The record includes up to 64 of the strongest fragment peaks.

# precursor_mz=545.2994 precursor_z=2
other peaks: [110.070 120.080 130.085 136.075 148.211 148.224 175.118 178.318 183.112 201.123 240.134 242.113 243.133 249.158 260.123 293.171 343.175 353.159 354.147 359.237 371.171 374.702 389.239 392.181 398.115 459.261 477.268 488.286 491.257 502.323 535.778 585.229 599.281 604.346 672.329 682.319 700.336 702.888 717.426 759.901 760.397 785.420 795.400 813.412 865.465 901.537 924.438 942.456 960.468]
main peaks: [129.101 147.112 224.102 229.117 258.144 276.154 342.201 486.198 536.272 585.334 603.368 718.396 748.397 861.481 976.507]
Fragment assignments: y1 175.118 | y3 359.237 | y4 488.286 | y5 585.334 | y5^2 293.171 | y6 748.397 | y6^2 374.702 | y7 861.481 | y8 976.507 | b2 229.117 | b3 342.201 | a2 201.123 | DLY internal 392.181 | Y immonium 136.075
Best match: LDLYPEALR
Estimated confidence: almost certain
Lower-ranked matches: none
Modifications: none | Formula: C50H80N12O15 | Monoisotopic mass: 1088.5866 Da | Share of listed intensity explained: 38% | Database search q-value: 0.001 | Protein: Glutathione-S-transferase (FGENESH: predicted gene_18.41, A0A0K3CPH2) | Position in protein: 192-200 | Organism: Rhodotorula toruloides | Order not fixed by the main ion series: A7-L8

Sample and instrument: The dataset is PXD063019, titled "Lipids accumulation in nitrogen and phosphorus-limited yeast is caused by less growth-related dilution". Species in the dataset: Yarrowia lipolytica and Rhodotorula toruloides. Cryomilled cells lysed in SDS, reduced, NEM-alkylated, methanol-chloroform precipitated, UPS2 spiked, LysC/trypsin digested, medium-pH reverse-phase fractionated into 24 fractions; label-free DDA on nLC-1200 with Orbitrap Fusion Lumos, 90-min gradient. Sample details: strain: IFO0880; material: cells; method: label-free data-dependent acquisition, Orbitrap Fusion Lumos. The sample was digested using trypsin. Ion dissociation was performed by HCD.